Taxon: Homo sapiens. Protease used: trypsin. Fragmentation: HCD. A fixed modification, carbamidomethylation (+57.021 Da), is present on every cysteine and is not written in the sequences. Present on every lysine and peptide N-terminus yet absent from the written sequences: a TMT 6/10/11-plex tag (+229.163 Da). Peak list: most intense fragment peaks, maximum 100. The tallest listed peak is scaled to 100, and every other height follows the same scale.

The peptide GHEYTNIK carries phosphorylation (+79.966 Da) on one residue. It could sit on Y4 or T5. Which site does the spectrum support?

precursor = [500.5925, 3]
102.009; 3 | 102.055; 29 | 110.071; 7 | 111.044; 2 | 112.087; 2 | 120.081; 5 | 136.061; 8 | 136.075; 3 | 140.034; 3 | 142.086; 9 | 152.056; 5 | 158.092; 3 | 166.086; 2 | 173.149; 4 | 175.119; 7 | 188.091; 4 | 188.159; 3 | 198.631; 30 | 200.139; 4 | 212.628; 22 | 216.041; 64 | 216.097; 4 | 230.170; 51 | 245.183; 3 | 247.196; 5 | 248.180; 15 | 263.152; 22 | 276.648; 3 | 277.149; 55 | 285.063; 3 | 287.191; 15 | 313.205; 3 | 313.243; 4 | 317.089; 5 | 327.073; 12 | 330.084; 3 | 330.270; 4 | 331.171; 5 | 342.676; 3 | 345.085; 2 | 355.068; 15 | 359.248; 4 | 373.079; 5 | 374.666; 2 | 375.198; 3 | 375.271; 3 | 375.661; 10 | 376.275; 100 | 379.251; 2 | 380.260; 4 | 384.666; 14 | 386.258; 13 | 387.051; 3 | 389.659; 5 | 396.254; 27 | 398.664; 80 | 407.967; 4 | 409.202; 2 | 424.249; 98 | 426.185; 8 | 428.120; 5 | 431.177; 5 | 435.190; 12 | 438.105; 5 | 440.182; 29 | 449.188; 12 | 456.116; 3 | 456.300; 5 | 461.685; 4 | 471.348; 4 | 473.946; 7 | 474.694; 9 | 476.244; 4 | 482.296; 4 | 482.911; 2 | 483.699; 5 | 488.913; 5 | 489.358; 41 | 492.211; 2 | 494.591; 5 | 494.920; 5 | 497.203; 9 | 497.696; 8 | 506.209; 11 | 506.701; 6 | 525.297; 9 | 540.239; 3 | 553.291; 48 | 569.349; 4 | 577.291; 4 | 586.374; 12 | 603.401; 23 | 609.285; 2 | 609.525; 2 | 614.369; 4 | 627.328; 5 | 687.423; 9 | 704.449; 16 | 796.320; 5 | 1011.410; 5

On the basis of b4^2 at 398.664, y4 at 704.449 and b4 at 796.320, the site that fits is Y4, not T5. The site is Y4, and the peptide is written GHEY(ph)TNIK.

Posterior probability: 99%
What each peak is:
m/z 376.275: y1
m/z 489.358: y2
m/z 245.183: y2^2
m/z 603.401: y3
m/z 704.449: y4
m/z 287.191: b1
m/z 424.249: b2
m/z 212.628: b2^2
m/z 553.291: b3
m/z 277.149: b3^2
m/z 796.320: b4
m/z 398.664: b4^2
m/z 449.188: b5^2
m/z 1011.410: b6
m/z 506.209: b6^2
m/z 359.248: y1-17
m/z 471.348: y2-18
m/z 586.374: y3-17
m/z 687.423: y4-17
m/z 389.659: b4-18^2
m/z 440.182: b5-18^2
m/z 497.203: b6-18^2
m/z 497.696: b6-17^2
m/z 396.254: a2
m/z 525.297: a3
m/z 494.591: precursor-18^3
m/z 494.920: precursor-17^3
m/z 216.097: internal-TN
m/z 317.089: internal-Y(ph)T-28
m/z 327.073: internal-Y(ph)T-18
m/z 345.085: internal-Y(ph)T
m/z 355.068: internal-EY(ph)-18
m/z 373.079: internal-EY(ph)
m/z 102.055: immonium E
m/z 110.071: immonium H
m/z 136.075: immonium Y
m/z 216.041: immonium Y(ph)
m/z 230.170: cleaved tag